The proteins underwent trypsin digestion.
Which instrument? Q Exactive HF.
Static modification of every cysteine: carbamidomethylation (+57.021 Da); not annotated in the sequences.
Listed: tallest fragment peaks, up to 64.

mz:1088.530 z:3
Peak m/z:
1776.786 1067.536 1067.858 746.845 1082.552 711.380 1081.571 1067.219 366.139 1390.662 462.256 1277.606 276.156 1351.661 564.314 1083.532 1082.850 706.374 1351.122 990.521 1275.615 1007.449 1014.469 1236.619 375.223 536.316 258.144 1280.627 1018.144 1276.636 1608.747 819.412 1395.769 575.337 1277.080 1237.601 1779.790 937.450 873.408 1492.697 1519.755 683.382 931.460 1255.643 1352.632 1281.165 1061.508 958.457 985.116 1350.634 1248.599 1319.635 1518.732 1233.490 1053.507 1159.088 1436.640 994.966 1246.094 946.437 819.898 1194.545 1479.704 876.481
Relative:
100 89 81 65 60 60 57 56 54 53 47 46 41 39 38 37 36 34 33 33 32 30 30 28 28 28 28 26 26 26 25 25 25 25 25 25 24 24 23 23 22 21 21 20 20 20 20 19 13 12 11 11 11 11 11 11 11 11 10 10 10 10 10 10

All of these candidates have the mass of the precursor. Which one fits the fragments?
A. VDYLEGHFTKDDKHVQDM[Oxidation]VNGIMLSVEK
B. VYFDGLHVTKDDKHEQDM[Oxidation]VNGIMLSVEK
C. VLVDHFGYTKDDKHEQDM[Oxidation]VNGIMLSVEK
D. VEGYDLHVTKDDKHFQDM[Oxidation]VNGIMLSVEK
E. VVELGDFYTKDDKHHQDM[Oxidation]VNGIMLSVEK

The peptide is VLVDHFGYTKDDKHEQDM[Oxidation]VNGIMLSVEK (C). Looking at matched b and y ions, we get 12 for A, 20 for B, 25 for C, 14 for D and 12 for E.

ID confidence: 99%
Marked peaks:
m/z 258.144: y2-H2O
m/z 276.156: y2
m/z 375.223: y3
m/z 462.256: y4
m/z 536.316: a5
m/z 564.314: b5
m/z 575.337: y5
m/z 683.382: a6
m/z 706.374: y6
m/z 711.380: b6
m/z 819.412: b14-H2O²⁺
m/z 819.898: b14-NH3²⁺
m/z 873.408: y15²⁺
m/z 876.481: y8
m/z 931.460: b8
m/z 937.450: y16²⁺
m/z 990.521: y9
m/z 994.966: y17²⁺
m/z 1014.469: b17²⁺
m/z 1082.850: parent-NH3³⁺
m/z 1194.545: b20²⁺
m/z 1236.619: y11
m/z 1248.599: y21²⁺
m/z 1275.615: b11
m/z 1277.080: y22²⁺
m/z 1350.634: y23²⁺
m/z 1351.661: y12
m/z 1390.662: b12
m/z 1436.640: b25-NH3²⁺
m/z 1479.704: y13
m/z 1518.732: b13
m/z 1608.747: y14